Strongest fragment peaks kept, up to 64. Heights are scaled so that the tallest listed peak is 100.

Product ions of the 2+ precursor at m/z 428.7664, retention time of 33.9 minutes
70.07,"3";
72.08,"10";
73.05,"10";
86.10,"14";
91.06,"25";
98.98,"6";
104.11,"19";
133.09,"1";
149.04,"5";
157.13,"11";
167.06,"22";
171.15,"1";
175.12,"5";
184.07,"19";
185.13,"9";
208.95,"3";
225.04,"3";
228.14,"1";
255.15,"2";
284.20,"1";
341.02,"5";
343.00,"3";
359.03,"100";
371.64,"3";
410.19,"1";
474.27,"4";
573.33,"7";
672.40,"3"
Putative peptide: ALVVALDR
Certainty: 0.95
Close rivals: none close
Modifications: none
Monoisotopic mass: 855.5178 Da
Cleavages seen: 4 of 7
Protein match: Myo-inositol-hexaphosphate 3-phosphohydrolase (CCNA_01353, A0A0H3C7P7)
Species: Caulobacter vibrioides
Residues the ladder does not order: A1-L2, A5-D7
Ions assigned: 72.08 -> imm(V) | 86.10 -> imm(L/I) | 157.13 -> a2 | 175.12 -> y1 | 185.13 -> b2 | 284.20 -> b3 | 474.27 -> y4 | 573.33 -> y5 | 672.40 -> y6

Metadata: Sample from Caulobacter vibrioides. Experimental condition: strain: NA1000 derivative; material: cells; extract: anti-FLAG co-immunoprecipitation after formaldehyde crosslinking. The peptides come from proteins digested with trypsin. The mass spectrometer used was Q Exactive Plus, with HCD as the fragmentation method.